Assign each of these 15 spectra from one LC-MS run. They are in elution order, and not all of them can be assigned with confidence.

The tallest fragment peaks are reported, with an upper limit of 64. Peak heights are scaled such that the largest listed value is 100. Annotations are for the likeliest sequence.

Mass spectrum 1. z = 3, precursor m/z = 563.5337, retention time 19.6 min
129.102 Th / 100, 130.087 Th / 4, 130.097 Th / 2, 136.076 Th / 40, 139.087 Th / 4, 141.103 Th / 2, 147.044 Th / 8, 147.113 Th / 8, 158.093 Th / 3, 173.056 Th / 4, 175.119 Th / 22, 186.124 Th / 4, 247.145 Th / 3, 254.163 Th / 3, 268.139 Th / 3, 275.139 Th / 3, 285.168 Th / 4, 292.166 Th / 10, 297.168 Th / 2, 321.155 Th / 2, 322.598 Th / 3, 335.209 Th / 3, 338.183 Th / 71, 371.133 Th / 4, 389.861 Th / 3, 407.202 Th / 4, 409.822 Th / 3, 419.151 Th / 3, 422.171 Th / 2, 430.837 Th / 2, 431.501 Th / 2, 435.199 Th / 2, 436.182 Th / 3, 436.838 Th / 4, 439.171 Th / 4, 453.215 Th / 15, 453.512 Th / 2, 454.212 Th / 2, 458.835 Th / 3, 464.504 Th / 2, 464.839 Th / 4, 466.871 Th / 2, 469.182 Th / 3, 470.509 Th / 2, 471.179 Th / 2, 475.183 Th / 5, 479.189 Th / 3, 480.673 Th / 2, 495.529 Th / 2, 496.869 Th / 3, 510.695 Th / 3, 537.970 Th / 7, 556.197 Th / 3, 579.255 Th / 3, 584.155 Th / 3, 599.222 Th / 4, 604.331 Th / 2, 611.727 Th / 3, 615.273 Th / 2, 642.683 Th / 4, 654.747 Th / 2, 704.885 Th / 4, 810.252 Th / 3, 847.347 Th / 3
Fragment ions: -
Peptide call: no confident match

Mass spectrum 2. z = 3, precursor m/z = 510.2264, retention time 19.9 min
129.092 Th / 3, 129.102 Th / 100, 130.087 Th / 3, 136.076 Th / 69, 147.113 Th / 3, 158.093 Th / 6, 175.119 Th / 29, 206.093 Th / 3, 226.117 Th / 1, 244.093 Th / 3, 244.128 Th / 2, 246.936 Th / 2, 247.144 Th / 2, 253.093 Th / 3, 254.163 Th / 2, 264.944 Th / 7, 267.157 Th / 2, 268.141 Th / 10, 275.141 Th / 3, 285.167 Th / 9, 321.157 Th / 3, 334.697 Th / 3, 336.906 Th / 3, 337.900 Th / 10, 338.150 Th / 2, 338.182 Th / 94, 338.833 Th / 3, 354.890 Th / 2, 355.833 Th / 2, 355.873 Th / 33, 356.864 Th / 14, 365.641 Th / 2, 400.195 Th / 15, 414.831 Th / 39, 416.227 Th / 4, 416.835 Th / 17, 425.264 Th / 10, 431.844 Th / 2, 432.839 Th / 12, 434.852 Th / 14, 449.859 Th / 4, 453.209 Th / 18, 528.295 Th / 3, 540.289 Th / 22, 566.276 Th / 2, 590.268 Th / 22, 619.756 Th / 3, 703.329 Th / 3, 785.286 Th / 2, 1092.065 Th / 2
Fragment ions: -
Peptide call: no confident match

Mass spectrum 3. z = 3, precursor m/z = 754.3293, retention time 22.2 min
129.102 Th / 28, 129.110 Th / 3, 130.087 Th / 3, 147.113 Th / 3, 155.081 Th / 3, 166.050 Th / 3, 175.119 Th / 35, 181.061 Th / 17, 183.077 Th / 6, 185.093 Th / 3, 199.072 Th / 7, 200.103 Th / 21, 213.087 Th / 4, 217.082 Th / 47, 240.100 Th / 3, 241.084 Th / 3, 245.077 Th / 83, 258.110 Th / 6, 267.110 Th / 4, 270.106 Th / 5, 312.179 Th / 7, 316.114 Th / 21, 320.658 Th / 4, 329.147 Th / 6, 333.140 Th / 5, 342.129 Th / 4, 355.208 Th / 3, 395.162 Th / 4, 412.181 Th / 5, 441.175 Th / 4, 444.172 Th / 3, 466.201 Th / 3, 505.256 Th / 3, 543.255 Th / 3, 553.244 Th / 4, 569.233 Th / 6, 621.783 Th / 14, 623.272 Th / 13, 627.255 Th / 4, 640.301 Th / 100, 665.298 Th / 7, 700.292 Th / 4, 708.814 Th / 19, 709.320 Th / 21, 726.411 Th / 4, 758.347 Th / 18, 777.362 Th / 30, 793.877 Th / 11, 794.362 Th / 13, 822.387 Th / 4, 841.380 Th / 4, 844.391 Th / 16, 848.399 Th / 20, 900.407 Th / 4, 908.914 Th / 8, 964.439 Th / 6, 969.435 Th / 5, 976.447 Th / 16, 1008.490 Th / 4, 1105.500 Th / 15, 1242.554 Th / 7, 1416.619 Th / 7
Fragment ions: -
Peptide call: not identified

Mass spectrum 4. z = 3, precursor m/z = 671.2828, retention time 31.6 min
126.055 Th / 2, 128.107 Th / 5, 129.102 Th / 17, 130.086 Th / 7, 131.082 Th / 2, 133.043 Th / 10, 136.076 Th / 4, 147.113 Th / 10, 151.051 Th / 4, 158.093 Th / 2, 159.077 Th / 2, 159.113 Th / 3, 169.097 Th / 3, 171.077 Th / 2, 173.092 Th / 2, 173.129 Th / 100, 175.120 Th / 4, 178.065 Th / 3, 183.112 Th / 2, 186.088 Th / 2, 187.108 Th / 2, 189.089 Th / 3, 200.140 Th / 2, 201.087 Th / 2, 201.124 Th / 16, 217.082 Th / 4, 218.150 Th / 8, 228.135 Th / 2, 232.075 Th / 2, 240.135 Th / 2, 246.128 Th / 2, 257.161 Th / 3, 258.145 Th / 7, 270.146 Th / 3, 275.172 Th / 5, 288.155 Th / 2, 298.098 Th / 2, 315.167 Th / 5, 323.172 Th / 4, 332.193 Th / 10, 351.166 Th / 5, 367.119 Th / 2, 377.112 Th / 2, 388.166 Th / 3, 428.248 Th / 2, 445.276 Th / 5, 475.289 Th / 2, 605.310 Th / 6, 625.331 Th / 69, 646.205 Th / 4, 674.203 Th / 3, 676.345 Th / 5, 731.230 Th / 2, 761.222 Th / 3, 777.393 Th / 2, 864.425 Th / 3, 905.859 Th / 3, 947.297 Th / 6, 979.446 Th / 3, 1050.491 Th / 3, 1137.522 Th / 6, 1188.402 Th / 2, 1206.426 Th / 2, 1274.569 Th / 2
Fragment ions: -
Peptide call: none found

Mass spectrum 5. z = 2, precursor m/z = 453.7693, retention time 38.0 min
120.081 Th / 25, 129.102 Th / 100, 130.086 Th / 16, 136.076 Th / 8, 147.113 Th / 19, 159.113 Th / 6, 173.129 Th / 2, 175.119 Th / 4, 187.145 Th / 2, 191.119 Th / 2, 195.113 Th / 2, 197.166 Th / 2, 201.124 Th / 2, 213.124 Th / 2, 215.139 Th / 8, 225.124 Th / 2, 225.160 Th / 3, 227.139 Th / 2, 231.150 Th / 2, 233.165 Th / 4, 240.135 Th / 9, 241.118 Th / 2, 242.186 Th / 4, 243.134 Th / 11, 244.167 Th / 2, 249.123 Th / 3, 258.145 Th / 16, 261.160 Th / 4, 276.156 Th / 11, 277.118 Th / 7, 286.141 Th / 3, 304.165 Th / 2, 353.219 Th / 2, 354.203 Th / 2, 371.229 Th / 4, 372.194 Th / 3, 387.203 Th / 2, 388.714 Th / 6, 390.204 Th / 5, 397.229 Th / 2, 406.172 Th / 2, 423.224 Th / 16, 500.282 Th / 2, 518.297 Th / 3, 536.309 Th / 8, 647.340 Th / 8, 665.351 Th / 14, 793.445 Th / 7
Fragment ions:
ion	m/z
y1	147.113
y2	276.156
y3	423.224
y4	536.309
y5	665.351
y6	793.445
y6++	397.229
b2	242.186
b3	371.229
y1-H2O	129.102
y1-NH3	130.086
y2-H2O	258.145
y4-H2O	518.297
y5-H2O	647.340
y6-NH3++	388.714
b2-NH3	225.160
b3-H2O	353.219
b3-NH3	354.203
int. EL-CO	215.139
int. EL-H2O	225.124
int. LF-CO	233.165
int. EL	243.134
int. FE-CO	249.123
int. LF	261.160
int. FE	277.118
int. ELF-H2O	372.194
int. ELF	390.204
imm F	120.081
Peptide call: LKELFEK
Certainty: good
Other candidates: none found
Precursor mass error: +2.0 ppm; Matched intensity: 84%; Order not fixed by the main ion series: none

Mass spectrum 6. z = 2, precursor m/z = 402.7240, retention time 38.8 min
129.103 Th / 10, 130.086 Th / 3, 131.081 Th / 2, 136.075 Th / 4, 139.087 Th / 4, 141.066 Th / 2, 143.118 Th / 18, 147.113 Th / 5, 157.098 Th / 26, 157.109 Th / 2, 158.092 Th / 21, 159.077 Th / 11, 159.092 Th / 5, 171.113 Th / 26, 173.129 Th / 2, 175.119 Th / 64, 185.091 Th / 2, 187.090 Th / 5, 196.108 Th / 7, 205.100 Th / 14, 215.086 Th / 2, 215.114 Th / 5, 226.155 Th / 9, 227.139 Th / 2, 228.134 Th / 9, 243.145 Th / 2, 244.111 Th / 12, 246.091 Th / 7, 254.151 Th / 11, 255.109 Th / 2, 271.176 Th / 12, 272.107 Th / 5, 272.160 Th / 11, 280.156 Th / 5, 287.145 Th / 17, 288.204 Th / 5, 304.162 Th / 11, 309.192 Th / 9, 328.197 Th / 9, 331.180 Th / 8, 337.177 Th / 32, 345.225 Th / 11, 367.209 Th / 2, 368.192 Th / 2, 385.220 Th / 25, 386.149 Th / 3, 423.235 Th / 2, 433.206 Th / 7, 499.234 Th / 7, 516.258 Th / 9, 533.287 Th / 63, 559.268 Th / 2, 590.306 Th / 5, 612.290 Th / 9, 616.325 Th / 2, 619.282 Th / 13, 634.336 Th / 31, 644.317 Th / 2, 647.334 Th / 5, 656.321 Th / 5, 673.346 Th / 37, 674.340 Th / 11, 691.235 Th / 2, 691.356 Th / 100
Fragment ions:
ion	m/z
y1	175.119
y2	288.204
y3	345.225
y5	533.287
y6	634.336
y7	691.356
b2	171.113
b3	272.160
y1-H2O	157.109
y1-NH3	158.092
y2-NH3	271.176
y3-NH3	328.197
y4-NH3	385.220
y5-NH3	516.258
y6-H2O	616.325
y7-H2O	673.346
y7-H2O++	337.177
b3-H2O	254.151
b6-H2O	499.234
a2	143.118
int. GT-CO	131.081
int. GT-H2O	141.066
int. GT	159.077
int. GGL	228.134
int. MGG	246.091
Peptide call: LGTMGGLR
Certainty: good
Other candidates: none found
Precursor mass error: +1.4 ppm; Matched intensity: 68%; Order not fixed by the main ion series: M4-G5

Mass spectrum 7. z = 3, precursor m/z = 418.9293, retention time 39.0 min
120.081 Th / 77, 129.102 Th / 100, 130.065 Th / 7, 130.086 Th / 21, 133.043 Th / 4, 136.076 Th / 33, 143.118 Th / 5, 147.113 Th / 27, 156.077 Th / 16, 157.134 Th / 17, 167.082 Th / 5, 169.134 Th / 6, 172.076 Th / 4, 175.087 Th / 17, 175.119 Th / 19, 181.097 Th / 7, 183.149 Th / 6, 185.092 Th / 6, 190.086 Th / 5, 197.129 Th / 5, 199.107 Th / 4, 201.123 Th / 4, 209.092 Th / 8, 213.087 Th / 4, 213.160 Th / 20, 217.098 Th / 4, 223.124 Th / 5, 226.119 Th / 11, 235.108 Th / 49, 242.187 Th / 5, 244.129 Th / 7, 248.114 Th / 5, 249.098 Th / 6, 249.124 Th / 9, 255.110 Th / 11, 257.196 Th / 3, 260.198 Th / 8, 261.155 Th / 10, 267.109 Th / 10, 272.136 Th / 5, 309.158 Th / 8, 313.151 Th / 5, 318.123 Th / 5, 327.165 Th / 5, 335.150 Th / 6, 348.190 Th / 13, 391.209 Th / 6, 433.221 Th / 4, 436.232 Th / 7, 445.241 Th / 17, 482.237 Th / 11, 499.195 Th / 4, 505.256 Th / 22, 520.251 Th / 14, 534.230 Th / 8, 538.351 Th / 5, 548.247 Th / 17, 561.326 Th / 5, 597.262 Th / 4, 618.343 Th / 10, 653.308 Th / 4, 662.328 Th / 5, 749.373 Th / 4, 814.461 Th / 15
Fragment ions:
ion	m/z
y1	175.119
y2	335.150
y4	505.256
y5	618.343
y7	814.461
y2-NH3	318.123
a2	157.134
imm C(cam)	133.043
Peptide call: ALKKPVLGIC[+57.0215]R
Certainty: good
Other candidates: none found
Precursor mass error: +1.5 ppm; Matched intensity: 13%; Order not fixed by the main ion series: A1-K4, P5-V6, G8-I9

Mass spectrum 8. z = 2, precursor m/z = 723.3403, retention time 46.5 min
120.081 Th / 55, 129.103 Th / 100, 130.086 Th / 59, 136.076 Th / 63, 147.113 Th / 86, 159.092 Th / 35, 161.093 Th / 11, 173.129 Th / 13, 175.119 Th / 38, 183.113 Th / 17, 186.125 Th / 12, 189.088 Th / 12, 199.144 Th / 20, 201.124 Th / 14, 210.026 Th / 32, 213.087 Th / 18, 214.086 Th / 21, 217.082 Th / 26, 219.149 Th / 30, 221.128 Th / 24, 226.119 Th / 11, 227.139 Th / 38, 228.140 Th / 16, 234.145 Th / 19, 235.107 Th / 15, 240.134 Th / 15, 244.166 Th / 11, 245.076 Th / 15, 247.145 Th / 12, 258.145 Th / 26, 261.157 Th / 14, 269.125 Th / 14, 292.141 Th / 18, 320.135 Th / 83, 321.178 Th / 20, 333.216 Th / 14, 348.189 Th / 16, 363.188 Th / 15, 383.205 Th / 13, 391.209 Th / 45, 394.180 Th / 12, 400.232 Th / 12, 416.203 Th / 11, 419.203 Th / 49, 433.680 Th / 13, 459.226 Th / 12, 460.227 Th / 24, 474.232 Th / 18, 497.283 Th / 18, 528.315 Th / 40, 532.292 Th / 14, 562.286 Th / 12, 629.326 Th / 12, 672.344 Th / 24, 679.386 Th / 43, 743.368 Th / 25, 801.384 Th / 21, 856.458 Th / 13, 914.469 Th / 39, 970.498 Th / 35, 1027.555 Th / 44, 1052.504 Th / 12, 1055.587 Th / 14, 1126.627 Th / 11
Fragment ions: -
Peptide call: no peptide assigned

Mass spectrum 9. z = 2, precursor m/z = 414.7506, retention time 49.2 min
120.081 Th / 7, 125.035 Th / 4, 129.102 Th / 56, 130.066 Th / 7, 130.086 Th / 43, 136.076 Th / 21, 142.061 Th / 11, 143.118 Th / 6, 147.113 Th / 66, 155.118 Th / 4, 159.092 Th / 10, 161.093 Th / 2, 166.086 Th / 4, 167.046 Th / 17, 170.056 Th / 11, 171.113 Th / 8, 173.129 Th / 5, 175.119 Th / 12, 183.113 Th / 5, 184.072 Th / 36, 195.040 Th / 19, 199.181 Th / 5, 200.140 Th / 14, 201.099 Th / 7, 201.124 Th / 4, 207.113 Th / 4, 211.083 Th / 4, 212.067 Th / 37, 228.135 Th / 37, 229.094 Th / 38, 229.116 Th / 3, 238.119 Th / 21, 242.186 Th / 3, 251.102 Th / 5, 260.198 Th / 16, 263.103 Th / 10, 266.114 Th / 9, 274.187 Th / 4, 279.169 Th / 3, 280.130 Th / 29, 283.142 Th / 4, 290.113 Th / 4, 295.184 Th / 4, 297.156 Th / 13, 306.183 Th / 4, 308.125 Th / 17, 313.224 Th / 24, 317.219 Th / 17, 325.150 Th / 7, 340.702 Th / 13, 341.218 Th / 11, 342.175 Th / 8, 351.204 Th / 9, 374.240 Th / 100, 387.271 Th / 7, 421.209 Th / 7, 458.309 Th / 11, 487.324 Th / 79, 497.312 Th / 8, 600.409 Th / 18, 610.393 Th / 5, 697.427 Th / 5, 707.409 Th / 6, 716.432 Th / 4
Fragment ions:
ion	m/z
y1	147.113
y2	260.198
y3	317.219
y4	374.240
y5	487.324
y6	600.409
b2	229.094
b3	342.175
y1-H2O	129.102
y1-NH3	130.086
y2-H2O	242.186
y7-NH3	697.427
b2-H2O	211.083
b2-NH3	212.067
b3-NH3	325.150
a2	201.099
int. LG-CO	143.118
int. LG	171.113
int. NI-CO	200.140
int. NI	228.135
int. NIL	341.218
Peptide call: NNILGGLK
Certainty: firm
Other candidates: none found
Precursor mass error: +0.2 ppm; Matched intensity: 58%; Order not fixed by the main ion series: none

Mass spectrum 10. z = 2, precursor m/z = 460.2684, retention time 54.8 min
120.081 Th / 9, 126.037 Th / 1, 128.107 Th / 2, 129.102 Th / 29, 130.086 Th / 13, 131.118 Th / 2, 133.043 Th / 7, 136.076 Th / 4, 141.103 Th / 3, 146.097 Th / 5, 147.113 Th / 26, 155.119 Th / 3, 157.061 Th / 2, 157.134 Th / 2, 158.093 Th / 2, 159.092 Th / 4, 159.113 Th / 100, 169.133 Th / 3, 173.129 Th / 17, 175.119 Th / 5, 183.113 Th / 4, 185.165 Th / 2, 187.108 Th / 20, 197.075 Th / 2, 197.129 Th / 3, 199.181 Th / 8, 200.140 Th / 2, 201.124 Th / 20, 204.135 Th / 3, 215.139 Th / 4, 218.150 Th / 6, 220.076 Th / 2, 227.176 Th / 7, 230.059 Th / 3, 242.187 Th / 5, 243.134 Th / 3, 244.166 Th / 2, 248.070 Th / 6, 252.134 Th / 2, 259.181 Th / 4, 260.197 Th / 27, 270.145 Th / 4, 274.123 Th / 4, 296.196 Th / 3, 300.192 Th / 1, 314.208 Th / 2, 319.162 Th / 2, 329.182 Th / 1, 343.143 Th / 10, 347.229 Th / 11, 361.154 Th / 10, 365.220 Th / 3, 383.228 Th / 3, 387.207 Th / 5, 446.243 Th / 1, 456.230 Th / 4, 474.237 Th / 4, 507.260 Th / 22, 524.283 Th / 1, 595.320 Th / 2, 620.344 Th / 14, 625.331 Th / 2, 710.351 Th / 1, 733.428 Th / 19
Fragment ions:
ion	m/z
y1	147.113
y2	260.197
y3	347.229
y4	507.260
y5	620.344
y6	733.428
b2	187.108
b3	300.192
y1-H2O	129.102
y1-NH3	130.086
y2-H2O	242.187
a2	159.113
int. SL-CO	173.129
int. SL-H2O	183.113
int. LL-CO	199.181
int. SL	201.124
int. C[+57.0215]S-CO	220.076
int. LL	227.176
int. C[+57.0215]S-H2O	230.059
int. C[+57.0215]S	248.070
int. LC[+57.0215]	274.123
int. LC[+57.0215]S-H2O	343.143
int. LC[+57.0215]S	361.154
int. LLC[+57.0215]	387.207
int. LLC[+57.0215]S	474.237
imm C(cam)	133.043
Peptide call: SVLLC[+57.0215]SLK
Certainty: good
Other candidates: none found
Precursor mass error: +1.5 ppm; Matched intensity: 79%; Order not fixed by the main ion series: S1-V2

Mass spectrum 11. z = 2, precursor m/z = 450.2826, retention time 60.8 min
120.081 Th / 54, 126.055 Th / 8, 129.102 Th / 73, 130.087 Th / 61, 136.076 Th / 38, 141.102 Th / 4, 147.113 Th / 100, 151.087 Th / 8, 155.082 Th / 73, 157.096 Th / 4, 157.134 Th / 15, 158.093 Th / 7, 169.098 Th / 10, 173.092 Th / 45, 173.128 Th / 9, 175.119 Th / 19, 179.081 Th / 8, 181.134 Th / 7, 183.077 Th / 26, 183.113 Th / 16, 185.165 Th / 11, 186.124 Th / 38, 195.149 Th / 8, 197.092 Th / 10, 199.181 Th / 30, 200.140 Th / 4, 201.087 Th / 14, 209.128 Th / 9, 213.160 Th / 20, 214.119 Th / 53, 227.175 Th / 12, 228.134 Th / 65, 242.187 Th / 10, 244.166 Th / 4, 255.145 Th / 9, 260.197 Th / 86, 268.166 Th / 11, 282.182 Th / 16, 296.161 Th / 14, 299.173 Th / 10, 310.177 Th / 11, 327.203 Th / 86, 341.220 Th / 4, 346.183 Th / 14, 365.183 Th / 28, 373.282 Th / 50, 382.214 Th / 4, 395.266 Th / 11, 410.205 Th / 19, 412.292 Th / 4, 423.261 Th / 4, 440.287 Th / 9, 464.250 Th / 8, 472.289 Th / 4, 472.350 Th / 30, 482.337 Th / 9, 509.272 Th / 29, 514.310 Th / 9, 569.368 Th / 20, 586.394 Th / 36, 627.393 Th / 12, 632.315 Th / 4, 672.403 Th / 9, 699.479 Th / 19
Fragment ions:
ion	m/z
y1	147.113
y2	260.197
y3	373.282
y4	472.350
y5	586.394
y6	699.479
b2	201.087
y1-H2O	129.102
y1-NH3	130.087
y2-H2O	242.187
y5-NH3	569.368
b2-H2O	183.077
b3-H2O	296.161
b4-H2O	410.205
b5-H2O	509.272
a2	173.092
int. ALN	299.173
int. LNV	327.203
int. LNVL	440.287
Peptide call: EALNVLLK
Certainty: firm
Other candidates: none found
Precursor mass error: +2.1 ppm; Matched intensity: 51%; Order not fixed by the main ion series: E1-A2

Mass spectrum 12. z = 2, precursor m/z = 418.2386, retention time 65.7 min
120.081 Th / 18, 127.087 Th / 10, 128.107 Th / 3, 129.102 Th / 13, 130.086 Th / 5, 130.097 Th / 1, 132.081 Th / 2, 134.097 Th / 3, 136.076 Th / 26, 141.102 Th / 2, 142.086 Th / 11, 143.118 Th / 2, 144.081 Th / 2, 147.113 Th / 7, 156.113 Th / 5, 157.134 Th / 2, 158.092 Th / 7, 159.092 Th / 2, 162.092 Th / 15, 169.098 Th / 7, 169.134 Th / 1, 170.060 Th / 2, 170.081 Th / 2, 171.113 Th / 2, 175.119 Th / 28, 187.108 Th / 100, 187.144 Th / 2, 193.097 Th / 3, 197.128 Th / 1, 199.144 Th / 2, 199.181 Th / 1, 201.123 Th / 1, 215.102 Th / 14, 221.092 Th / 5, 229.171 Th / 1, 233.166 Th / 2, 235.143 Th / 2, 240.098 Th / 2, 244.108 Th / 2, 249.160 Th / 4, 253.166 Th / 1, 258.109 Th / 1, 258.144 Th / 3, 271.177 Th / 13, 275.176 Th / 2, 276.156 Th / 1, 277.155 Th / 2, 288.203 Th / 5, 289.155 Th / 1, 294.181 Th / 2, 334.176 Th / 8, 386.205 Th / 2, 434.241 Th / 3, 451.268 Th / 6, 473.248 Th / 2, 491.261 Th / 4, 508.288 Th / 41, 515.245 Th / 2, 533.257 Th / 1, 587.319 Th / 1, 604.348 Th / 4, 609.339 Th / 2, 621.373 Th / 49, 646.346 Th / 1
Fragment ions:
ion	m/z
y1	175.119
y2	288.203
y3	451.268
y4	508.288
y5	621.373
b2	215.102
y1-NH3	158.092
y2-NH3	271.177
y3-NH3	434.241
y4-NH3	491.261
y5-NH3	604.348
a2	187.108
int. LG-CO	143.118
int. LG	171.113
int. GY-CO	193.097
int. GY	221.092
int. YL-CO	249.160
int. YL	277.155
int. LGY	334.176
imm Y	136.076
Peptide call: DVLGYLR
Certainty: good
Other candidates: none found
Precursor mass error: +3.2 ppm; Matched intensity: 68%; Order not fixed by the main ion series: D1-V2

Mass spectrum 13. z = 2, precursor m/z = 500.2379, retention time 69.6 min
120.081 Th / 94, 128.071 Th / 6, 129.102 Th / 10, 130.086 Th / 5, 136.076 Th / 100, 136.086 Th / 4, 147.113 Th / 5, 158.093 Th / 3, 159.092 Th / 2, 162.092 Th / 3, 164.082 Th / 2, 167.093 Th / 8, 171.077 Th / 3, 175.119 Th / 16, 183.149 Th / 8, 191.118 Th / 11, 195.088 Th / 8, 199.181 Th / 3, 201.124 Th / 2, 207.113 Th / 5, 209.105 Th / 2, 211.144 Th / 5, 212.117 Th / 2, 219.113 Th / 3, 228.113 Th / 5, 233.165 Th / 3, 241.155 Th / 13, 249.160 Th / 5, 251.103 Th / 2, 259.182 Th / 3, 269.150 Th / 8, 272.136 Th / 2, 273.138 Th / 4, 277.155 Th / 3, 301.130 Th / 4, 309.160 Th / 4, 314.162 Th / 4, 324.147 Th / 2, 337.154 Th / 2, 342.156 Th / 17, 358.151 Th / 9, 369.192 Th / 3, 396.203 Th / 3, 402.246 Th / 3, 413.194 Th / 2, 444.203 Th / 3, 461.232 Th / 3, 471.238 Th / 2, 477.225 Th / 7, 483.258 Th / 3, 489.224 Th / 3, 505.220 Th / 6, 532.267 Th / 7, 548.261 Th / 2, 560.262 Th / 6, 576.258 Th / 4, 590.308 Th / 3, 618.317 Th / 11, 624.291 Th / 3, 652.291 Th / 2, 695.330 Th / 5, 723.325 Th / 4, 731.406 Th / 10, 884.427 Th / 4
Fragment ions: -
Peptide call: unidentified

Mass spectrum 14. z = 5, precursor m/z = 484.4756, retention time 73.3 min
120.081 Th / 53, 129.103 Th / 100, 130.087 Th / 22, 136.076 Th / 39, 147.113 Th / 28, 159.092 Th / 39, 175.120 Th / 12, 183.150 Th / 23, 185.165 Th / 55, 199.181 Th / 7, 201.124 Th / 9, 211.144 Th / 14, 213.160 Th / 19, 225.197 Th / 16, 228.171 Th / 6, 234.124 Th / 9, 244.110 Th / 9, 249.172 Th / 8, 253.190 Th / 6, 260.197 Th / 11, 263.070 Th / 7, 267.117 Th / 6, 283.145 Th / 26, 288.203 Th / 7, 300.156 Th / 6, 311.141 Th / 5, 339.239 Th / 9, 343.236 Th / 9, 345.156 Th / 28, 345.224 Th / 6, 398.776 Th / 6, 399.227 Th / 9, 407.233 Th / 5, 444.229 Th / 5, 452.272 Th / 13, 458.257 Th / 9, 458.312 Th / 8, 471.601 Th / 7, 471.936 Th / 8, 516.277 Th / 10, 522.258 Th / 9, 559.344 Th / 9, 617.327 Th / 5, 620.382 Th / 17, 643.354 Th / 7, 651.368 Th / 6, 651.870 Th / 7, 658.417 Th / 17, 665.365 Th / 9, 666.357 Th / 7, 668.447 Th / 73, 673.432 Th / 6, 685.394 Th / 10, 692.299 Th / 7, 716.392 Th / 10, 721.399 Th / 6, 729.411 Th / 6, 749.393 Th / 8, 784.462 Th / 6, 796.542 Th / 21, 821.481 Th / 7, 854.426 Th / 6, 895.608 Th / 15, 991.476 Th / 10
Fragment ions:
ion	m/z
y1	147.113
y2	260.197
y3	407.233
y4	522.258
y6	749.393
b3	339.239
b13++	729.411
y1-H2O	129.103
y1-NH3	130.087
y3-CH4SO	343.236
y7-CH4SO	784.462
b12-H2O++	651.870
Peptide call: KPIKPDGKLDLDHIVNLDM[+15.9949]LK
Certainty: good
Other candidates: none found
Precursor mass error: +2.6 ppm; Matched intensity: 23%; Order not fixed by the main ion series: K1-I3, K4-H13, I14-V15, N16-L17

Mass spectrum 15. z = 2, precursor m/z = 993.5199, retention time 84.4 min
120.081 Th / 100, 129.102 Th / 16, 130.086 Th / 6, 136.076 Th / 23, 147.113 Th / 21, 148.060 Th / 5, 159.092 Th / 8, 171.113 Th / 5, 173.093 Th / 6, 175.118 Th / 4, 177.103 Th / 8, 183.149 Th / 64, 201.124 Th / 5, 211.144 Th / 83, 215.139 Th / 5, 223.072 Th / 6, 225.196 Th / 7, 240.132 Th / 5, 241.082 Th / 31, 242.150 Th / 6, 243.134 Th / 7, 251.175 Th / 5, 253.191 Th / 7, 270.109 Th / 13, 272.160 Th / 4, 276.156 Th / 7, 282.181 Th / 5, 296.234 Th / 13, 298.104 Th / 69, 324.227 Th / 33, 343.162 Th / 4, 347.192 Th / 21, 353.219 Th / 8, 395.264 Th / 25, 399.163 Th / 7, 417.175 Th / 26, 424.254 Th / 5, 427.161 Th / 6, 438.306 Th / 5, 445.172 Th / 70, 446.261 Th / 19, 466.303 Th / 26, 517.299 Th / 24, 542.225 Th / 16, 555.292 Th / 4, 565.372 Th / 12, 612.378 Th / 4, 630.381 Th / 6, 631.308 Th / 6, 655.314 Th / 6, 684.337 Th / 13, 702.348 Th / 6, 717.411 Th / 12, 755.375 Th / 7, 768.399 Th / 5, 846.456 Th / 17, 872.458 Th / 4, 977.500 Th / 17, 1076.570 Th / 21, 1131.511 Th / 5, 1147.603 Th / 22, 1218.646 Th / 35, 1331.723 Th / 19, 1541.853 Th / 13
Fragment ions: -
Peptide call: no reliable match

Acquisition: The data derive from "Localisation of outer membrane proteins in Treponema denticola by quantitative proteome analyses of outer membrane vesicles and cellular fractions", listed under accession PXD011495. The sample material stems from Treponema denticola ATCC 35405. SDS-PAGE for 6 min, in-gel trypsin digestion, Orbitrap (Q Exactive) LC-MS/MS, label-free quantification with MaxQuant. Conditions of this sample: strain: ATCC 35405. Digestion of the proteins employed trypsin. The spectra come from Q Exactive, and fragmentation was by HCD.